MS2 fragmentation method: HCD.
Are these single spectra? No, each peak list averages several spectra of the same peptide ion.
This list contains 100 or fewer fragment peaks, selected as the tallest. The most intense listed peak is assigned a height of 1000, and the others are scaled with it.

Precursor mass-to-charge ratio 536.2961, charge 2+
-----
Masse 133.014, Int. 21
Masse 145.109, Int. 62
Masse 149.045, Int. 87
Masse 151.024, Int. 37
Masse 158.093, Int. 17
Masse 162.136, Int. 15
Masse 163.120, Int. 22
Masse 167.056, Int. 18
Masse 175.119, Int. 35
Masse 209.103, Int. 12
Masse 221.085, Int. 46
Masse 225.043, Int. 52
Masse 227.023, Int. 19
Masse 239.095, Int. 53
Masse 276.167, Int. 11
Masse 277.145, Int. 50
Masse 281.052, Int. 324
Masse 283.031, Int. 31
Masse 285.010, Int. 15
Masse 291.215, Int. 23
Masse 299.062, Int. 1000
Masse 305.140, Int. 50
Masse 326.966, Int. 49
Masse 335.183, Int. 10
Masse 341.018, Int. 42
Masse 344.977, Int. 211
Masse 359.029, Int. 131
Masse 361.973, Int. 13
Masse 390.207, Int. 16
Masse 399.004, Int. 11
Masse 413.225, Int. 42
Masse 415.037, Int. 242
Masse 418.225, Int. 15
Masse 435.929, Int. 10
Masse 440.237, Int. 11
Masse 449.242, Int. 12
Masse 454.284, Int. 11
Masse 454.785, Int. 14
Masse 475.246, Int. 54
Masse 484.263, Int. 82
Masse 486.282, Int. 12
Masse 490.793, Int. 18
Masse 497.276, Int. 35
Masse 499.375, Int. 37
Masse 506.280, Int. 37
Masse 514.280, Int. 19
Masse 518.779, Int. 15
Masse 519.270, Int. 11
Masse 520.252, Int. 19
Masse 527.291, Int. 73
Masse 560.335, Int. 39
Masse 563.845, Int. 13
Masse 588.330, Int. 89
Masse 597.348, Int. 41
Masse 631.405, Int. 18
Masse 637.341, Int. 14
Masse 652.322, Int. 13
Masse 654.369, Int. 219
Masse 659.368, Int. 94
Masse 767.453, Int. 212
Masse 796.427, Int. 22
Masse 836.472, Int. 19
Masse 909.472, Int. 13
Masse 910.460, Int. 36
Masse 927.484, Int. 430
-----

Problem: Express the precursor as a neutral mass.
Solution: 1070.578 Da, where the mass equals 2 times (m/z − 1.00728).

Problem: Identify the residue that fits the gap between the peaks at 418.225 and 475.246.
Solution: They sit 57.021 apart, and that matches glycine (G) (residue mass 57.021).

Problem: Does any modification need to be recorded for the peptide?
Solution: Yes. Mods: an iTRAQ 4-plex tag on the N-terminus and carbamidomethylation on C1.

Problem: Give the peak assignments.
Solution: 175.119 [y1], 276.167 [y2], 413.225 [y3], 484.263 [y4], 597.348 [y5], 654.369 [y6], 767.453 [y7], 305.140 [b1], 418.225 [b2], 475.246 [b3], 588.330 [b4], 659.368 [b5], 796.427 [b6], 449.242 [b7²⁺], 158.093 [y1-NH3], 637.341 [y6-NH3], 440.237 [b7-H2O²⁺], 277.145 [a1], 560.335 [a4], 527.291 [precursor-H2O²⁺], 145.109 [cleaved tag]

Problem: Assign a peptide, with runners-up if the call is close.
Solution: [iTRAQ4plex]-C[Carbamidomethyl]LGLAHTR
Chance of being right: 99%

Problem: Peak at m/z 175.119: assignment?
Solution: m/z 175.119 is y1: the last residue (R), charge 1+.

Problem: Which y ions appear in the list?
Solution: y1, y2, y3, y4, y5, y6 and y7.

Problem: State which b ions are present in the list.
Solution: b1, b2, b3, b4, b5, b6 and b7.